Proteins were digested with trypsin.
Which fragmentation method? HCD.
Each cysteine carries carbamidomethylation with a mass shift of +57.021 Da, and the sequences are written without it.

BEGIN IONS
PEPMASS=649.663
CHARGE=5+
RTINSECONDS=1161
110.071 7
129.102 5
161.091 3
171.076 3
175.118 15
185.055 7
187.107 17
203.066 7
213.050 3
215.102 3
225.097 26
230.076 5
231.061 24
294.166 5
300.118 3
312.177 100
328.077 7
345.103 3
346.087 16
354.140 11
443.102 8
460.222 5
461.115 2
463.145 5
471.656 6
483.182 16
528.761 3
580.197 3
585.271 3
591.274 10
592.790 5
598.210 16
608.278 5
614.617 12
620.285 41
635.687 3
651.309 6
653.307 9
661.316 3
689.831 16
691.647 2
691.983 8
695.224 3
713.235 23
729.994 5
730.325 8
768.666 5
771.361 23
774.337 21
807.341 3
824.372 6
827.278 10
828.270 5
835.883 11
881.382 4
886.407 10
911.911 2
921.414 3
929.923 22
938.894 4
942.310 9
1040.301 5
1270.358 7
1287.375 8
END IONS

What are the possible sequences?
SHEEDDNDDDDVSTEYGHQAHRHQDHR
Est. probability: 99%

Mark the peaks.
110.071: immonium H, 175.118: y1, 187.107: VS internal, 203.066: DD-CO internal, 215.102: DV internal, 225.097: b2, 230.076: DN internal, 231.061: DD internal, 294.166: y2-H2O, 312.177: y2, 345.103: DDN internal, 346.087: DDD internal, 354.140: b3, 460.222: y11 3+, 461.115: DDDD internal, 463.145: b8-NH3 2+, 471.656: b8 2+, 483.182: b4, 528.761: y8 2+, 580.197: b5-H2O, 591.274: y14 3+, 592.790: y9 2+, 598.210: b5, 620.285: y15 3+, 635.687: b11-NH3 2+, 653.307: y16 3+, 661.316: y10 2+, 689.831: y11 2+, 691.647: y17 3+, 695.224: b6-H2O, 713.235: b6, 729.994: y18 3+, 730.325: y18 3+ M+1, 771.361: y12 2+, 827.278: b7, 835.883: y13 2+, 886.407: y14 2+, 921.414: y15-NH3 2+, 929.923: y15 2+, 942.310: b8, 1040.301: b9-NH3, 1270.358: b11-NH3, 1287.375: b11

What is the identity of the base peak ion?
mz=312.177; ion=y2; description=the last 2 residues (HR), charge 1+

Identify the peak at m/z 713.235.
The peak at m/z 713.235 is b6: the first 6 residues (SHEEDD), charge 1+.